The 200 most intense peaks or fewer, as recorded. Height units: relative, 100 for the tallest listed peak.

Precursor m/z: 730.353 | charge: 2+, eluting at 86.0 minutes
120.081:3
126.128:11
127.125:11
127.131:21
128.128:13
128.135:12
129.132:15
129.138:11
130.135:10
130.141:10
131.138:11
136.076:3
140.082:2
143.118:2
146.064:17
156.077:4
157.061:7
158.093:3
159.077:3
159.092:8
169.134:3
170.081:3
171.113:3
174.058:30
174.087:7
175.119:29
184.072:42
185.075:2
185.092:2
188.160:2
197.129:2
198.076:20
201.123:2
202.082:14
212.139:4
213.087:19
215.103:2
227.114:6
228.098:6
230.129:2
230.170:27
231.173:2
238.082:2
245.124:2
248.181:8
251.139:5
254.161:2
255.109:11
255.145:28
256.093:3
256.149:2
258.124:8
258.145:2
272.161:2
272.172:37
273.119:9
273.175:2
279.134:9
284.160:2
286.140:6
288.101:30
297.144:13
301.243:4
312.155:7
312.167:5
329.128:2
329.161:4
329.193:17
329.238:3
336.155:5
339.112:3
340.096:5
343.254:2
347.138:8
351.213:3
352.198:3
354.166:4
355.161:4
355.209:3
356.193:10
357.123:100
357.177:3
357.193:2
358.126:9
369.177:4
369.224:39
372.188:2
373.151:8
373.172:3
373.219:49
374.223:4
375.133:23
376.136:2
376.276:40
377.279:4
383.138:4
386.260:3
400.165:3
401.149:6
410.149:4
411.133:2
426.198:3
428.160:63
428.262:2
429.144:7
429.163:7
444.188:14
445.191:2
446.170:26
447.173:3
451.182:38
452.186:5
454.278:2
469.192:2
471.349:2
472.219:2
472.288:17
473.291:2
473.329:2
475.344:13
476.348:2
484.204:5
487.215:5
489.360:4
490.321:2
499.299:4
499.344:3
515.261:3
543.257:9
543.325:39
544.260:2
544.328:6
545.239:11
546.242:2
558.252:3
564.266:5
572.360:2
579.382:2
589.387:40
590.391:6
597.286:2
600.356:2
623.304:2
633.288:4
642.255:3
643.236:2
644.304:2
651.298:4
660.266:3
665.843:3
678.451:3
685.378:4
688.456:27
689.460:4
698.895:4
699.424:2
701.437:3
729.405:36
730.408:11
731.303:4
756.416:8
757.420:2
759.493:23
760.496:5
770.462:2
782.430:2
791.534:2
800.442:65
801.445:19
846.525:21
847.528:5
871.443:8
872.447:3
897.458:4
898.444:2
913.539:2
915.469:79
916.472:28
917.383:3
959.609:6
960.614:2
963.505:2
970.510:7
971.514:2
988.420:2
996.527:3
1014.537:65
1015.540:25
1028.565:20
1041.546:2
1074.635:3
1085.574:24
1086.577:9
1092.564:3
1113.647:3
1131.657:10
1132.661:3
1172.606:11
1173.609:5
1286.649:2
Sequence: (+42.01)-MNSAVDAWAVTPR (almost certain)
PTMs: acetylation on the N-terminus
Formula: C63H98N18O20S
Monoisotopic mass: 1458.6925 Da
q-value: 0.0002
From protein: Dynamin associated protein 160, isoform D (Dap160, M9ND00)
Assigned peaks: 126.128 reporter, 127.125 reporter, 127.131 reporter, 128.128 reporter, 128.135 reporter, 129.132 reporter, 129.138 reporter, 130.135 reporter, 130.141 reporter, 131.138 reporter, 143.118 AV-CO internal, 146.064 a1, 158.093 y1-NH3, 159.077 SA internal, 159.092 Imm-W, 171.113 AV internal, 174.058 b1, 174.087 NS-CO internal, 175.119 y1, 184.072 NS-H2O internal, 185.075 NS-H2O internal M+1, 201.123 VT internal, 202.082 NS internal, 215.103 VD internal, 230.129 AW-CO internal, 254.161 y2-H2O, 255.109 NSA-H2O internal, 255.145 y2-NH3, 256.149 y2-NH3 M+1, 258.124 AW internal, 258.145 SAV internal, 272.161 AVT internal, 272.172 y2, 273.119 NSA internal, 273.175 y2 M+1, 286.140 AVD internal, 288.101 b2, 329.161 AWA internal, 347.138 a3, 355.209 y3-H2O, 356.193 y3-NH3, 357.123 b3-H2O, 357.177 AVDA internal, 357.193 WAV internal, 358.126 b3-H2O M+1, 372.188 NSAV internal, 373.151 DAW internal, 373.172 SAVD internal, 373.219 y3, 374.223 y3 M+1, 375.133 b3, 376.136 b3 M+1, 428.160 b4-H2O, 429.144 b4-NH3, 429.163 b4-H2O M+1, 444.188 DAWA internal, 445.191 DAWA internal M+1, 446.170 b4, 447.173 b4 M+1, 454.278 y4-H2O, 472.219 VDAW internal, 472.288 y4, 473.291 y4 M+1, 543.325 y5, 544.328 y5 M+1, 545.239 b5, 546.242 b5 M+1, 642.255 b6-H2O, 643.236 b6-NH3, 660.266 b6, 782.430 y7-H2O, 800.442 y7, 801.445 y7 M+1, 897.458 y8-H2O, 898.444 y8-NH3, 915.469 y8, 916.472 y8 M+1, 917.383 b8, 988.420 b9, 996.527 y9-H2O, 1014.537 y9, 1015.540 y9 M+1, 1085.574 y10, 1086.577 y10 M+1, 1172.606 y11, 1173.609 y11 M+1, 1286.649 y12

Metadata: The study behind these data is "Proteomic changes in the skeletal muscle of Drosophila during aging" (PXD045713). Sample source (organism): Drosophila melanogaster. Thoraces (50 per sample) homogenised in 8 M urea, LysC/trypsin digestion, TMT 10-plex labelling, pooled, basic pH reverse-phase fractionation, acidic pH C18 nanoLC-MS/MS on Orbitrap Fusion, data-dependent HCD. Experimental condition: run type: fraction series; strain: w1118; material: thorax (skeletal muscle), male; mixed conditions: age 1 week and 8 weeks; fraction: 12. Digested with trypsin. Precursors were fragmented using HCD; instrument: Orbitrap Fusion.